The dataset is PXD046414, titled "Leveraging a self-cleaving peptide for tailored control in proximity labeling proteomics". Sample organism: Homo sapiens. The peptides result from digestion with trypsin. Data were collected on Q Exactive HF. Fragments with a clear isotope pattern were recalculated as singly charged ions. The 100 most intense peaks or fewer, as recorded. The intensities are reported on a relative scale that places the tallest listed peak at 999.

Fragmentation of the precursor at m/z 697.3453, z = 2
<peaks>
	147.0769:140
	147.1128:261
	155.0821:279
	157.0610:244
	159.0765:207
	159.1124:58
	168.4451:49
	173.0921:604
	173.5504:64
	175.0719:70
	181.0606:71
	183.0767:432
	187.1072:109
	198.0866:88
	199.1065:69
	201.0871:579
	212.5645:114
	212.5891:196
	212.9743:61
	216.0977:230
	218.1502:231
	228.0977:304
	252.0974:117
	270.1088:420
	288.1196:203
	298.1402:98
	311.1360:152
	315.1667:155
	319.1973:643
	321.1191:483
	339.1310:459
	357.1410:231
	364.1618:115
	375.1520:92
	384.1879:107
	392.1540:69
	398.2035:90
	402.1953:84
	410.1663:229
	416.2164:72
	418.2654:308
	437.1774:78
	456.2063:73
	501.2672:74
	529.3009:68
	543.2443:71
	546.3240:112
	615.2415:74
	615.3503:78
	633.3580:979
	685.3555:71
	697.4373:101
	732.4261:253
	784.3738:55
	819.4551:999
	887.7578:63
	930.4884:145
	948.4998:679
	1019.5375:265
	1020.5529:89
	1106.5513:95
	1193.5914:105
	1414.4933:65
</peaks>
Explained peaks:
| m/z | ion |
|---|---|
| 819.46 | y8 |
| 633.36 | y6 |
| 948.50 | y9 |
| 319.20 | y3 |
| 173.09 | a2 |
| 201.09 | b2 |
| 183.08 | b2-H2O |
| 270.11 | b3-H2O |
| 418.27 | y4 |
| 1019.54 | y10 |
| 147.11 | y1 |
| 732.43 | y7 |
| 157.06 | internal SS-H2O |
| 357.14 | b4-H2O |
| 218.15 | y2 |
| 216.10 | internal SQ |
| 159.08 | internal AS |
| 288.12 | b3 |
| 315.17 | internal VSQ |
| 930.49 | y9-H2O |
| 147.08 | internal SS-CO |
| 546.32 | y5 |
| 187.11 | internal SV |
| 1193.59 | y12 |
| 375.15 | b4 |
| 198.09 | internal SQ-H2O |
| 402.20 | internal SVSQ |
| 615.35 | y6-H2O |
| 501.27 | y10-H2O²⁺ |
| 416.22 | internal SQVT |
| 175.07 | internal SS |
| 529.30 | y5-NH3 |
| 159.11 | internal SV-CO |
Possible sequences:
#1 EASSAESVSQVTAK (0.99)
Elemental formula: C56H96N16O25; Precursor mass error: +2.0 ppm; Explained intensity: 70%; Bond coverage: 12 of 13; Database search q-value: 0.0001; Protein match: Nuclear receptor-interacting protein 1 (NRIP1, P48552); Location: 1092-1105; Organism: Homo sapiens; Order not shown by the fragments: E1-A2